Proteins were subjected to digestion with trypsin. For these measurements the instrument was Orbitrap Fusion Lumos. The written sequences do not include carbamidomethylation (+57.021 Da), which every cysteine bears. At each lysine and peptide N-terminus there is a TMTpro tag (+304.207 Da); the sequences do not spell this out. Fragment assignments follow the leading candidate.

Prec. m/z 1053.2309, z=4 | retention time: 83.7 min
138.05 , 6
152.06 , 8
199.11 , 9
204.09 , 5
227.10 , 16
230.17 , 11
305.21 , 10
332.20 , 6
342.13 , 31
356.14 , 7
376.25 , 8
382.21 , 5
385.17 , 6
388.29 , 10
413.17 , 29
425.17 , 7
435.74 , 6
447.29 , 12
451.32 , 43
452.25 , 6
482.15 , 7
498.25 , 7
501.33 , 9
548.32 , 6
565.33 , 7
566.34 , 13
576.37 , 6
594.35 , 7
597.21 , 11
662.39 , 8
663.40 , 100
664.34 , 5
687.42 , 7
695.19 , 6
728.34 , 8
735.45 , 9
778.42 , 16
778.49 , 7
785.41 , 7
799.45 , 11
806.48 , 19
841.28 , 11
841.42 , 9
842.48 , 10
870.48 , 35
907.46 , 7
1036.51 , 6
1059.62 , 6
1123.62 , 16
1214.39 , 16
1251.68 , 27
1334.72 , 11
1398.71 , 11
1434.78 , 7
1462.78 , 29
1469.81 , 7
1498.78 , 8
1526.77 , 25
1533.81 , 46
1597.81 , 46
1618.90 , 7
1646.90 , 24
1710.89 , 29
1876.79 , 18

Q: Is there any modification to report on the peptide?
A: Yes. To report: oxidation on M1, oxidation on M10 and phosphorylation on S22.

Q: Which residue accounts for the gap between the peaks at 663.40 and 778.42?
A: Observed difference: 115.02. Matching residue: aspartate (D). Residue mass: 115.03.

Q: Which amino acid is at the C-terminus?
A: Lysine, symbol K.

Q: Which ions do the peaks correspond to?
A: {"y1 +K": 451.32, "y2 +D": 566.34, "y3 +P": 663.40, "y3++": 332.20, "y4 +D": 778.42, "y5 +E": 907.46, "y6 +E": 1036.51, "b1 +M[Oxidation]": 452.25, "b2 +L": 565.33, "b4 +PH": 799.45, "b5 +A": 870.48, "b5++": 435.74, "b8 +PGV": 1123.62, "b9 +Q": 1251.68, "b10 +M[Oxidation]": 1398.71, "b11 +Q": 1526.77, "b12 +A": 1597.81, "b13 +I": 1710.89, "y14-H3PO4": 1876.79, "b2-CH4SO": 501.33, "b4-CH4SO": 735.45, "b5-CH4SO": 806.48, "b8-CH4SO": 1059.62, "b10-CH4SO": 1334.72, "b11-CH4SO": 1462.78, "b12-CH4SO": 1533.81, "b13-CH4SO": 1646.90, "a5": 842.48, "a11": 1498.78, "internal-PE-CO": 199.11, "internal-PE": 227.10, "internal-PED": 342.13, "internal-PEE": 356.14, "internal-PGVQ": 382.21, "internal-PEDA": 413.17, "internal-PEES[Phospho]GD": 695.19, "tag ion": 305.21}

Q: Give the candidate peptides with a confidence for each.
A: M[Oxidation]LPHAPGVQM[Oxidation]QAIPEDAIPEES[Phospho]GDEDEEDPDK
Assignment confidence: 99%
Competing matches: none found

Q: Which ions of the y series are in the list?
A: y1, y2, y3, y4, y5 and y6.

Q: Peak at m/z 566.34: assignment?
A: For m/z 566.34, the assignment is y2: the last 2 residues (DK), charge 1+.

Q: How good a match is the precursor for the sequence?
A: With a calculated m/z of 1053.2308, the error comes to +0.1 ppm.

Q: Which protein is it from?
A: Histone deacetylase 1 (Hdac1, O09106), residues 372 to 403.